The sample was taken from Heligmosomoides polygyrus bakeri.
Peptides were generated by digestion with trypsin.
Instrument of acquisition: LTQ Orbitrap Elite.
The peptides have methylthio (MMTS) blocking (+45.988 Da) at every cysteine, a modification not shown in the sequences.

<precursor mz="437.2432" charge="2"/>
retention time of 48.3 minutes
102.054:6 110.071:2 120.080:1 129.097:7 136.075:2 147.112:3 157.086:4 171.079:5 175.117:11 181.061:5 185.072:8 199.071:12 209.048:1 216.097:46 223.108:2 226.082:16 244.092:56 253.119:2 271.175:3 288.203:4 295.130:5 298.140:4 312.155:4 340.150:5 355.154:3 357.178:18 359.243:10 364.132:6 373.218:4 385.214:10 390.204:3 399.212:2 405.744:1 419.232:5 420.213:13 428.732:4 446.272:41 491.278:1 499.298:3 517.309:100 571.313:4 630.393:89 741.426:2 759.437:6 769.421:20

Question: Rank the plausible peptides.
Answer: NELASAIR 99%

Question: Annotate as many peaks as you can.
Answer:
m/z 102.054: immonium E
m/z 175.117: y1
m/z 216.097: a2
m/z 226.082: b2-H2O
m/z 244.092: b2
m/z 271.175: y2-NH3
m/z 288.203: y2
m/z 340.150: b3-NH3
m/z 357.178: b3
m/z 359.243: y3
m/z 428.732: precursor-NH3²⁺
m/z 446.272: y4
m/z 499.298: y5-H2O
m/z 517.309: y5
m/z 630.393: y6
m/z 741.426: y7-H2O
m/z 759.437: y7

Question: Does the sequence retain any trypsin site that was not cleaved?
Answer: Zero missed sites.

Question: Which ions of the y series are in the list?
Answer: y1, y2, y3, y4, y5, y6 and y7.

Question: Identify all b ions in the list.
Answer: b2 and b3.